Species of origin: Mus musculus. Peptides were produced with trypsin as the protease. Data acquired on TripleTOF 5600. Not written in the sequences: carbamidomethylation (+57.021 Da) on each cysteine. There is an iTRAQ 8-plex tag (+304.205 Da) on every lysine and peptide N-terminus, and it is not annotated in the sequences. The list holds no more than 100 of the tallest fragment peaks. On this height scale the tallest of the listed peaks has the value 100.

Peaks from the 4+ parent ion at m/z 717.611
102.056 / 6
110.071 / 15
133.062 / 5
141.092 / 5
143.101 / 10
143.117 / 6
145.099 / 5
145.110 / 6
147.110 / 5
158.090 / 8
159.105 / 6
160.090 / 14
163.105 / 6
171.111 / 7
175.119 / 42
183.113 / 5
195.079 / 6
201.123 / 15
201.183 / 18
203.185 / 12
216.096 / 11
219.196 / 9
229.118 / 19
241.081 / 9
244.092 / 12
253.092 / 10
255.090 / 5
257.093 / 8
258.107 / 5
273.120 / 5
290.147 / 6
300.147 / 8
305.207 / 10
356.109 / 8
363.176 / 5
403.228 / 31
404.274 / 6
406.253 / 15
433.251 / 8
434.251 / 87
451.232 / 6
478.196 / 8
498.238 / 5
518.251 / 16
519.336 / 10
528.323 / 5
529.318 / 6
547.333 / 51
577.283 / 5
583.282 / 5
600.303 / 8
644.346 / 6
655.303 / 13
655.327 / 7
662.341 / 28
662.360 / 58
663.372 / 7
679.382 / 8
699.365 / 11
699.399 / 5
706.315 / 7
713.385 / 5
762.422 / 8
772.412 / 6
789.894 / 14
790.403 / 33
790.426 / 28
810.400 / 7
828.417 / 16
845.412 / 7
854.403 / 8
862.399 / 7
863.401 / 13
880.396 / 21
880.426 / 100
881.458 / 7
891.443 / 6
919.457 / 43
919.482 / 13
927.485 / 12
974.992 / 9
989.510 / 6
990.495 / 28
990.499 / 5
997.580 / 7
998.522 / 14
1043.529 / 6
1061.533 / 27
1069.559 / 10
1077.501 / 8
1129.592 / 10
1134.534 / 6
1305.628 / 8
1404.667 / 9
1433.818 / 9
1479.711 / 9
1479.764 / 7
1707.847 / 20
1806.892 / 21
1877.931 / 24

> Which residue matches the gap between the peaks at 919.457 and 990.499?
The difference is 71.042, which corresponds to alanine (A), residue mass 71.037.

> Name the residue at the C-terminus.
The residue is arginine (R).

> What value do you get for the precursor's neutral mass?
It is 2866.415 Da, since (m/z − 1.00728) × 4 gives that value.

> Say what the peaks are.
175.119,y1
290.147,y2
403.228,y3
518.251,y4
655.327,y5
880.426,y7
498.238,y8^2+
1479.711,y12
789.894,y13^2+
1707.847,y14
854.403,y14^2+
1806.892,y15
1877.931,y16
974.992,y17^2+
434.251,b1
547.333,b2
662.360,b3
790.426,b4
919.457,b5
990.499,b6
1061.533,b7
158.090,y1-NH3
273.120,y2-NH3
862.399,y7-H2O
863.401,y7-NH3
1134.534,y9-NH3
845.412,y14-H2O^2+
529.318,b2-H2O
644.346,b3-H2O
772.412,b4-H2O
1043.529,b7-H2O
406.253,a1
519.336,a2
762.422,a4
143.117,AV-CO internal
171.111,AV internal
201.123,ID-CO internal
216.096,SQ internal
229.118,ID internal
244.092,DQ internal
253.092,HD internal
258.107,QE internal
363.176,PQH internal
706.315,PQHDLD internal
102.056,imm. E
110.071,imm. H

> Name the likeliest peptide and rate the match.
EIDQEAAVEVSQLRDPQHDLDR
Confidence in the match: 99%

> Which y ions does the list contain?
y1, y2, y3, y4, y5, y7, y8, y12, y13, y14, y15, y16 and y17.

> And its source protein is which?
Cytochrome b-c1 complex subunit Rieske, mitochondrial (Uqcrfs1, Q9CR68), residues 183 to 204.

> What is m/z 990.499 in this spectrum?
The identity of the m/z 990.499 peak is b6: the first 6 residues (EIDQEA), charge 1+.

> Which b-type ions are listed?
b1, b2, b3, b4, b5, b6 and b7.